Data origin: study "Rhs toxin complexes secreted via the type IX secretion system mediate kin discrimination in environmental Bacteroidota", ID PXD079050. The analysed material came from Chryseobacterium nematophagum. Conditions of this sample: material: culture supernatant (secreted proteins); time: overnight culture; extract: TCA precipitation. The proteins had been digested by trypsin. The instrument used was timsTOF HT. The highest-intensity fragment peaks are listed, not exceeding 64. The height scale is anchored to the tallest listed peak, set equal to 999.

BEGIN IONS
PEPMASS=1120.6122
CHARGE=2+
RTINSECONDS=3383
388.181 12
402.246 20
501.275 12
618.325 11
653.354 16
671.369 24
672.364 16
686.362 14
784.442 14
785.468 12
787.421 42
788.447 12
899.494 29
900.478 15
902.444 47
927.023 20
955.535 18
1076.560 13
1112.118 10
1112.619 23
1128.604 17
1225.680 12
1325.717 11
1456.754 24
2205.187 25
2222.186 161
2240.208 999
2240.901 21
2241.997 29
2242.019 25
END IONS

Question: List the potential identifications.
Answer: TTQGLGLIDNVIIDTHFVQR - 0.99

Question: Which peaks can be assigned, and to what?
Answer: 388.18 [b4+]; 402.25 [y3+]; 501.28 [b5+]; 653.35 [b7-H2O+]; 671.37 [b7+]; 686.36 [y5+]; 784.44 [b8+]; 787.42 [y6+]; 899.49 [b9+]; 902.44 [y7+]; 927.02 [y16++]; 955.54 [y17++]; 1128.60 [y9+]; 1225.68 [b12+]; 1456.75 [y12+]; 2240.21 [p+]

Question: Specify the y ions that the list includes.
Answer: y3, y5, y6, y7, y9, y12, y16 and y17.

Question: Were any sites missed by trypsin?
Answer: No.

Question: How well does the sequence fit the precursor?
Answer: The calculated value is m/z 1120.6053, and the resulting error is +6.1 ppm.

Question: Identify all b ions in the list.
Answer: b4, b5, b7, b8, b9 and b12.